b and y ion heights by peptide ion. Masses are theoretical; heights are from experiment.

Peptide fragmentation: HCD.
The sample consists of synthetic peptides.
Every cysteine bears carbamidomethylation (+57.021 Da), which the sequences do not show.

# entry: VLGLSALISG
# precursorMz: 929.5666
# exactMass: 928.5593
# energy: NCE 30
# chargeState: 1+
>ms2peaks
163.071 <1> "y2",
213.160 <12> "b2",
270.181 <32> "b3",
276.155 <6> "y3",
383.265 <15> "b4",
389.239 <2> "y4",
470.297 <8> "b5",
541.334 <100> "b6",
654.419 <55> "b7",
767.503 <7> "b8",
854.535 <2> "b9"

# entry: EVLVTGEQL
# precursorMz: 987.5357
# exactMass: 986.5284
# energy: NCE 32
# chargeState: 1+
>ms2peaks
132.102 <3> "y1",
229.118 <83> "b2",
260.160 <34> "y2",
342.202 <100> "b3",
441.271 <26> "b4",
446.225 <4> "y4",
542.318 <10> "b5",
547.272 <25> "y5",
599.340 <6> "b6",
646.341 <7> "y6",
728.383 <7> "b7",
856.441 <6> "b8"

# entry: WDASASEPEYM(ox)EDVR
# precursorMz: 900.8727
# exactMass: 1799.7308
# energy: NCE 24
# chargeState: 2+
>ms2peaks
175.119 <4> "y1",
274.187 <12> "y2",
302.114 <15> "b2",
373.151 <13> "b3",
389.214 <2> "y3",
460.183 <7> "b4",
518.257 <3> "y4",
527.729 <4> "y8++",
531.220 <7> "b5",
618.252 <3> "b6",
665.292 <4> "y5",
714.801 <1> "y12++",
747.294 <15> "b7",
750.320 <4> "y13++",
828.356 <5> "y6",
957.398 <2> "y7",
1054.451 <100> "y8",
1183.494 <17> "y9",
1270.526 <32> "y10",
1341.563 <12> "y11",
1428.595 <10> "y12",
1499.632 <6> "y13",
1527.558 <1> "b13",
1614.659 <3> "y14"

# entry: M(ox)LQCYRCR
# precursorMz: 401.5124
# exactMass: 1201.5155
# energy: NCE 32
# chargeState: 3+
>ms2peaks
175.119 <11> "y1",
246.129 <8> "y3++",
261.127 <3> "b2",
327.661 <19> "y4++",
335.150 <18> "y2",
407.676 <41> "y5++",
471.705 <100> "y6++",
528.247 <59> "y7++"

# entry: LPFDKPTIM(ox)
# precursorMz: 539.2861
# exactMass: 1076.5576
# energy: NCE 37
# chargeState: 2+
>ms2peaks
166.053 <66> "y1",
211.144 <15> "b2",
279.137 <22> "y2",
358.213 <2> "b3",
380.185 <3> "y3",
400.221 <5> "b7++",
473.239 <3> "b4",
477.238 <100> "y4",
482.744 <50> "y8++",
601.334 <6> "b5",
605.333 <18> "y5",
720.360 <49> "y6",
799.435 <22> "b7",
867.428 <66> "y7",
912.519 <2> "b8",
964.481 <10> "y8"

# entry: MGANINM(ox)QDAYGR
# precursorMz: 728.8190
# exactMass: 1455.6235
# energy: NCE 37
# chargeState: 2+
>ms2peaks
175.119 <21> "y1",
189.069 <77> "b2",
232.140 <53> "y2",
260.106 <53> "b3",
374.149 <49> "b4",
395.204 <36> "y3",
466.241 <100> "y4",
485.706 <4> "y8++",
487.233 <13> "b5",
581.268 <42> "y5",
709.326 <47> "y6",
856.362 <25> "y7",
970.405 <60> "y8",
1083.489 <13> "y9"

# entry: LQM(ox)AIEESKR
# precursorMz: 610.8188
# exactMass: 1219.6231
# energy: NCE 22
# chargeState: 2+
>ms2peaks
175.119 <16> "y1",
242.150 <81> "b2",
389.185 <28> "b3",
390.246 <16> "y3",
460.222 <21> "b4",
490.247 <65> "y8++",
519.289 <19> "y4",
554.277 <65> "y9++",
573.307 <21> "b5",
648.331 <51> "y5",
702.349 <5> "b6",
761.415 <21> "y6",
831.392 <7> "b7",
832.452 <49> "y7",
918.424 <5> "b8",
979.488 <100> "y8"

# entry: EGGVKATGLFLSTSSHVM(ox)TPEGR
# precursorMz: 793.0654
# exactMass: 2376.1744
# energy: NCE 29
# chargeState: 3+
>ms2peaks
232.140 <67> "y2",
244.093 <33> "b3",
343.161 <33> "b4",
458.236 <67> "y4",
471.727 <50> "y8++",
480.761 <17> "b10++",
515.243 <33> "y9++",
542.293 <33> "b6",
558.759 <17> "y10++",
559.283 <67> "y5",
609.283 <17> "y11++",
643.341 <33> "b7",
652.799 <33> "y12++",
706.319 <83> "y6",
709.341 <33> "y13++",
782.875 <33> "y14++",
786.904 <50> "b16++",
805.387 <67> "y7",
813.446 <50> "b9",
836.439 <50> "b17++",
867.928 <50> "y16++",
909.956 <33> "b18++",
918.451 <83> "y17++",
953.970 <100> "y18++",
960.515 <83> "b10",
1018.018 <67> "y19++",
1116.510 <50> "y10",
1304.590 <33> "y12"

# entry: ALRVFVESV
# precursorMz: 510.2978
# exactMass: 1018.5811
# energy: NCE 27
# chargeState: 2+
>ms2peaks
118.086 <24> "y1",
185.128 <1> "b2",
205.118 <71> "y2",
294.187 <1> "b5++",
334.161 <5> "y3",
341.230 <4> "b3",
343.721 <3> "b6++",
408.242 <5> "b7++",
433.229 <2> "y4",
440.298 <4> "b4",
451.758 <8> "b8++",
587.366 <18> "b5",
686.435 <49> "b6",
815.477 <100> "b7",
835.467 <3> "y7",
902.509 <35> "b8"

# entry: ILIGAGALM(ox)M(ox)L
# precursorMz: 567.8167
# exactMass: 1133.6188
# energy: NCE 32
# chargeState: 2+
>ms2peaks
132.102 <6> "y1",
227.175 <100> "b2",
279.137 <33> "y2",
340.259 <4> "b3",
397.281 <2> "b4",
426.173 <45> "y3",
468.318 <2> "b5",
539.257 <15> "y4",
596.377 <13> "b7",
667.315 <8> "y6",
709.461 <9> "b8",
738.352 <5> "y7",
795.374 <15> "y8",
856.496 <7> "b9",
908.458 <13> "y9",
1003.531 <2> "b10"